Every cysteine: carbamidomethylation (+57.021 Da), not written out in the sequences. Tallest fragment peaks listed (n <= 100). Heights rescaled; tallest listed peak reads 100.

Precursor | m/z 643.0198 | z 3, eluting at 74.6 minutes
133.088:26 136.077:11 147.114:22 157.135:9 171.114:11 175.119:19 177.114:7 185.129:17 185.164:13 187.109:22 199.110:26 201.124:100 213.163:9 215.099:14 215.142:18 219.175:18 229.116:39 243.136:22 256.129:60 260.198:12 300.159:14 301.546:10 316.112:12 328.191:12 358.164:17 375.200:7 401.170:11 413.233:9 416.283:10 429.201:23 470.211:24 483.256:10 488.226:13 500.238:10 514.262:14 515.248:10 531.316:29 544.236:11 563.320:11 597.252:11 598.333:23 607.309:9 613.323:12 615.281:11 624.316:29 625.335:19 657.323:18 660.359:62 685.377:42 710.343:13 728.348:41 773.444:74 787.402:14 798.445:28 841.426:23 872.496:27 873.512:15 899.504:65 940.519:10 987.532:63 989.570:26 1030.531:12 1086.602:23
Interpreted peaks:
ion	m/z
y1 +K	147.114
y2 +L	260.198
y3 +K[Formyl]	416.283
y4 +D	531.316
y5 +E	660.359
y6 +I	773.444
y7 +V	872.496
y8 +D	987.532
y9 +V	1086.602
b2 +DL	229.116
b3 +A	300.159
b7	728.348
b8 +L	841.426
b7-18	710.343
a2	201.124
internal DEL	358.164
internal EDK[Formyl]	401.170
internal LADE	429.201
Putative peptide: DLADELALVDVIEDK[Formyl]LK
Assignment confidence: fairly high, 90%
Modifications: formylation on K15
Chemical formula: C85H143N19O31
Calculated mass: 1926.0197 Da
Mass error: +9.2 ppm
Cleavages seen: 12 of 16
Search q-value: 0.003
Protein match: L-lactate dehydrogenase A chain (LDHA, P00338)
Position in protein: 43-59
Species: Homo sapiens
Precursor neutral mass: 1926.038 Da
Stretches of unproven order: D1-L2, D4-A7

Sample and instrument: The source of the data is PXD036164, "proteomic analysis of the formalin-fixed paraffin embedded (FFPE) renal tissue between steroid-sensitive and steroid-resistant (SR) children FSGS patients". The specimen is from Homo sapiens. Sample conditions: material: kidney biopsy, formalin-fixed paraffin-embedded; clinical group: focal segmental glomerulosclerosis (children). The protease here was trypsin. Precursors were fragmented using HCD; instrument: Q Exactive HF.